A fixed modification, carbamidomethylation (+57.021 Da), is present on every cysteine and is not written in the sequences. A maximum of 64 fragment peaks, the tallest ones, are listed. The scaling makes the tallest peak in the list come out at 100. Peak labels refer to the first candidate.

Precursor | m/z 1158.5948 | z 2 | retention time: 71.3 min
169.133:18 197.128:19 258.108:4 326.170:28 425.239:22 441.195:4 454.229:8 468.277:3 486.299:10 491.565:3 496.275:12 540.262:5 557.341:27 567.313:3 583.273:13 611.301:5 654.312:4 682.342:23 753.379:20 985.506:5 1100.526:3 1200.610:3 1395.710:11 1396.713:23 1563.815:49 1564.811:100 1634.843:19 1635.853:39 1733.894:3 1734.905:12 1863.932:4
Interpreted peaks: 258.108 -> b3 | 326.170 -> internal-PVE | 425.239 -> internal-PVEV | 441.195 -> internal-DPVE | 454.229 -> b5 | 486.299 -> y4 | 496.275 -> internal-PVEVA | 557.341 -> y5 | 583.273 -> b6 | 682.342 -> b7 | 753.379 -> b8 | 985.506 -> y10 | 1100.526 -> y11 | 1395.710 -> y14 | 1563.815 -> y16 | 1634.843 -> y17 | 1733.894 -> y18
Top hit: AADPVEVAPAPVVDAANGDAPLTR
How sure: 90%
Chemical formula: C100H162N28O35
Precursor mass error: -0.3 ppm
Backbone bonds with an ion: 10 of 23
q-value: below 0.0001
Observed mass: 2315.175 Da
Order not fixed by the main ion series: A1-D3, P4-V5, P9-A10, P11-V13, A15-D19, P21-R24

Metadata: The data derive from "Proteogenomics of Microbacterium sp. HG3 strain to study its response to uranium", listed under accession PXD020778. In terms of species, the sample is from Microbacterium sp. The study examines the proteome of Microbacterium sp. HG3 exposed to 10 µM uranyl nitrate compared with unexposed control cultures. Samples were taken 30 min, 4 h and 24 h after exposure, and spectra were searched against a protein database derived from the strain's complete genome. The sample: strain: HG3. Enzyme: trypsin. Mass spectrometer: Q Exactive HF.